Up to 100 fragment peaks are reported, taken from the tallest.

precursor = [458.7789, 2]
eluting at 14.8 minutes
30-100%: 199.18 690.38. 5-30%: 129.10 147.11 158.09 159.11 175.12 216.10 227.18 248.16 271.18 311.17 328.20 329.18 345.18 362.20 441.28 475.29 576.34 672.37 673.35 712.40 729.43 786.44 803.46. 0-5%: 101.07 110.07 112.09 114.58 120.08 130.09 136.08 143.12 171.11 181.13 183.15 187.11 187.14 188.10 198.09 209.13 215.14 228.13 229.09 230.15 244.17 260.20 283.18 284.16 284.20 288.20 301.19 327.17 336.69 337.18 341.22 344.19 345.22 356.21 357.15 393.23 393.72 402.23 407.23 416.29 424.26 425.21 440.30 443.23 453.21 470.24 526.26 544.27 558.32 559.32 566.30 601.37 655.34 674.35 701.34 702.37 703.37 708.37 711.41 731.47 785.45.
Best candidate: IINTINTK
ID confidence: 75%
Could also be: LLNTINTK [25%]
Annotation under the best match:
- y1-H2O, 129.10
- y1-NH3, 130.09
- y1, 147.11
- internal-TI-CO, 187.14
- internal-NT-CO, 188.10
- internal-NT-H2O, 198.09
- a2, 199.18
- internal-TI, 215.14
- internal-NT, 216.10
- b2, 227.18
- internal-IN, 228.13
- y2-H2O, 230.15
- y2, 248.16
- internal-INT-H2O, 311.17
- internal-INT, 329.18
- y6-H2O++, 336.69
- y6-NH3++, 337.18
- b3, 341.22
- y3-H2O, 344.19
- y3-NH3, 345.18
- y3, 362.20
- y7-H2O++, 393.23
- y7-NH3++, 393.72
- y7++, 402.23
- b4-H2O, 424.26
- internal-NTIN, 443.23
- y4, 475.29
- y5-H2O, 558.32
- y5, 576.34
- y6-H2O, 672.37
- y6-NH3, 673.35
- y6, 690.38
- y7-H2O, 785.45
- y7-NH3, 786.44
- y7, 803.46

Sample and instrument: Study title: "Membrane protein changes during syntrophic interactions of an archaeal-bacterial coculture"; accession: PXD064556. Organisms in this study: Nitratidesulfovibrio vulgaris str. Hildenborough and Methanococcus maripaludis S2. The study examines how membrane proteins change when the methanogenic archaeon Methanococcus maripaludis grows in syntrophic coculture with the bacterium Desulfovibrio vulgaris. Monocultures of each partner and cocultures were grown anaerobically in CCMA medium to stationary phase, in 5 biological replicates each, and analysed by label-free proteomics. Conditions of this sample: treatment: monoculture; material: whole cells; medium: CCMA medium, anaerobic, 37 °C; time: stationary phase. Digestion enzyme: trypsin. MS/MS on Orbitrap Exploris 480, fragmentation by HCD.